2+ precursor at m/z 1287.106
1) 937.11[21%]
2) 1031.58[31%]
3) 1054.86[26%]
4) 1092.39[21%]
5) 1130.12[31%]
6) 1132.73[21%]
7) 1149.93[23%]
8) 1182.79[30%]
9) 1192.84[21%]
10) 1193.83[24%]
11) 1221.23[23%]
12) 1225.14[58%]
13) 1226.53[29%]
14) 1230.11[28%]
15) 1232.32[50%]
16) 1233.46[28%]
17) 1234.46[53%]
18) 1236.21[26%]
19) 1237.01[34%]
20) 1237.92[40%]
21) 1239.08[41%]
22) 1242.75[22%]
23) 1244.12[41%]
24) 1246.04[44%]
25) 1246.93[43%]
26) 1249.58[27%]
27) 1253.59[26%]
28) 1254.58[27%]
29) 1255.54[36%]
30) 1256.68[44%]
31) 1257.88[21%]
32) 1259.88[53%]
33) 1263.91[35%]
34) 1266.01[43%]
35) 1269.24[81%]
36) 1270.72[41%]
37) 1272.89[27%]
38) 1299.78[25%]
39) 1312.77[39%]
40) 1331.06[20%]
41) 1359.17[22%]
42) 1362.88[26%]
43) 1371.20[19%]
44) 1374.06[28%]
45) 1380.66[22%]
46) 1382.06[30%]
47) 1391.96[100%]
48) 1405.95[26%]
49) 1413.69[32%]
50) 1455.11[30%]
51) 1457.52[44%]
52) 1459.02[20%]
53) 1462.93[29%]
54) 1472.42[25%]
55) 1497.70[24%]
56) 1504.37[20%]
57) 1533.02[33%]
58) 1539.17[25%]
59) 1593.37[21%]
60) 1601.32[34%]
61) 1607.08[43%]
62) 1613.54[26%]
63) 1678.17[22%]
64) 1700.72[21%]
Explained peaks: 1054.86: b10, 1182.79: b12, 1192.84: y10, 1263.91: y11, 1382.06: b15, 1391.96: y13, 1462.93: y14, 1607.08: y16, 1678.17: y17
Best candidate: M[Oxidation]VVSTYQAASGAGAAAM[Oxidation]AELEQQTR
Estimated confidence: fairly confident
Lower-ranked matches: nothing close
Formula: C105H173N31O40S2
Monoisotopic mass: 2572.1898 Da
Bond coverage: 7 of 24
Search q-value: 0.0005
Stretches of unproven order: M1-A8, G13-A14, A16-R25

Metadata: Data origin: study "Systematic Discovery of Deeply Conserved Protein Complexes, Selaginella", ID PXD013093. Species: Selaginella moellendorffii. Digested with trypsin. Which instrument? Orbitrap Fusion Lumos. Fragment tolerance: 0.5 m/z.